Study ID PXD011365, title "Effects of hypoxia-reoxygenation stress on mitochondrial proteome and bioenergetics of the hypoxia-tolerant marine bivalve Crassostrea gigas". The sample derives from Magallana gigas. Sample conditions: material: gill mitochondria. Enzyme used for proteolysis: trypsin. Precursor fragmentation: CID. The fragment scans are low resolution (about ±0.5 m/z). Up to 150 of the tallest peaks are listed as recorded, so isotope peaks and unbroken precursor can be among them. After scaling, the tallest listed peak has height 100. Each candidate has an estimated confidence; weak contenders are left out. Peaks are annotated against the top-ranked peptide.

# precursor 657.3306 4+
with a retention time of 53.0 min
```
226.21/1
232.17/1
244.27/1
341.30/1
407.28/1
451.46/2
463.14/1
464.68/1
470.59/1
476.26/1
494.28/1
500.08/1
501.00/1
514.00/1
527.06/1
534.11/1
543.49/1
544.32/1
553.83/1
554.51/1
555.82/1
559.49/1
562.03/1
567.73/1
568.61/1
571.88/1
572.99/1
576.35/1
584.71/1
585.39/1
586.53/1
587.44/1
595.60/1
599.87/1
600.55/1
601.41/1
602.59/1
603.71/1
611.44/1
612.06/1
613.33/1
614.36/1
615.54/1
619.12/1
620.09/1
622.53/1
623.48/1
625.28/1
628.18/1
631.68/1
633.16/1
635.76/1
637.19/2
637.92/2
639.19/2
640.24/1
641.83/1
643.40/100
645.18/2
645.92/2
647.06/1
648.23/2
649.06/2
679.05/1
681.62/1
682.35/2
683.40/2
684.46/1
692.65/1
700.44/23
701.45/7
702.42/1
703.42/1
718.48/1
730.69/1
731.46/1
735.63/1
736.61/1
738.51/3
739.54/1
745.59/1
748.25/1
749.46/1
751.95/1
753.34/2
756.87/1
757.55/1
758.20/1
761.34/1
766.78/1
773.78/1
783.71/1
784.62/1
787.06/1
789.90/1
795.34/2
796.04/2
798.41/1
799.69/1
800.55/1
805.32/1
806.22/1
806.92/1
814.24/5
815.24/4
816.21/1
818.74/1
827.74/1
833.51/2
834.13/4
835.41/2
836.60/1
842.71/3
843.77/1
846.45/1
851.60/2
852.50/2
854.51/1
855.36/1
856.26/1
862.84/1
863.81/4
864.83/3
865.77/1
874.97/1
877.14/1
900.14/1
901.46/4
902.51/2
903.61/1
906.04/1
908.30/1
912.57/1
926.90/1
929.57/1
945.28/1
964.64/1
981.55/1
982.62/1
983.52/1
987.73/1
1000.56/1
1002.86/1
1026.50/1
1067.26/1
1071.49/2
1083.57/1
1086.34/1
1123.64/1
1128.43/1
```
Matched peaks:
y6	738.51
y7	901.46
y14++	851.60
y16+++	643.40
y20+++	796.04
b6	700.44
b14++	814.24
b15++	863.81
b20+++	795.34
y14-H2O++	842.71
b6 isotope	701.45
y6 isotope	739.54
y7 isotope	902.51
Peptide matches:
* KLEVDDPKELSEENVYDEIHPK - 99%
PTMs: none
Chemical formula: C115H180N28O42
Share of listed intensity explained: 58%
Measured neutral mass: 2625.293 Da
Order not fixed by the main ion series: K1-L2, E3-D6, P7-K8, E9-N14, D17-H20, P21-K22